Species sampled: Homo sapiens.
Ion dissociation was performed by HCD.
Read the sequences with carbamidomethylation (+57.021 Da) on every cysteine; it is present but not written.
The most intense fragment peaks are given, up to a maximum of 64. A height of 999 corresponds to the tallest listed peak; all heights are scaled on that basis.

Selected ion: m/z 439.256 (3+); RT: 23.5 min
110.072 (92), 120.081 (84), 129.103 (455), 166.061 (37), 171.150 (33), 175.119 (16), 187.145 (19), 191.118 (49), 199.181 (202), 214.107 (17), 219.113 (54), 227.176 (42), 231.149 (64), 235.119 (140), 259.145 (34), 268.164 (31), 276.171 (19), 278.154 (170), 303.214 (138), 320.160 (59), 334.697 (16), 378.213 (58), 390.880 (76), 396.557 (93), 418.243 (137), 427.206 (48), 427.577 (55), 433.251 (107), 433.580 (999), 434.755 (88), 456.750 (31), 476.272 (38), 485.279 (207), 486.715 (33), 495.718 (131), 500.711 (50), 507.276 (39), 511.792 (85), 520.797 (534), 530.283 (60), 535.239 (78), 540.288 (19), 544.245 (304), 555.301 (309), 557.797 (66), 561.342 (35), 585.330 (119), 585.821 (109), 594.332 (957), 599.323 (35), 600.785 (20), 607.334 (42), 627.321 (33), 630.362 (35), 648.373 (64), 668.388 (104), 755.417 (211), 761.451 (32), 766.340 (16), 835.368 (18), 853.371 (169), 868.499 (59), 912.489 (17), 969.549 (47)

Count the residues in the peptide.
A total of 11 residues.

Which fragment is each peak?
303.214 [y2 +RK], 418.243 [y3 +D], 555.301 [y4 +H], 278.154 [y4(2+)], 668.388 [y5 +L], 334.697 [y5(2+)], 755.417 [y6 +S], 378.213 [y6(2+)], 868.499 [y7 +L], 434.755 [y7(2+)], 969.549 [y8 +T], 485.279 [y8(2+)], 520.797 [y9(2+) +A], 594.332 [y10(2+) +F], 396.557 [y10(3+)], 276.171 [b2 +KF], 561.342 [b5 +ATL], 648.373 [b6 +S], 761.451 [b7 +L], 507.276 [b9(2+) +HD], 585.330 [b10(2+) +R], 129.103 [y1-H2O], 476.272 [y8-H2O(2+)], 511.792 [y9-H2O(2+)], 585.821 [y10-NH3(2+)], 259.145 [b2-NH3], 630.362 [b6-H2O], 433.251 [parent-H2O(3+)], 433.580 [parent-NH3(3+)], 191.118 [internal-FA-CO], 219.113 [internal-FA], 320.160 [internal-FAT], 110.072 [imm. H], 120.081 [imm. F]

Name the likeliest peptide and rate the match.
KFATLSLHDRK
Estimated probability: 99%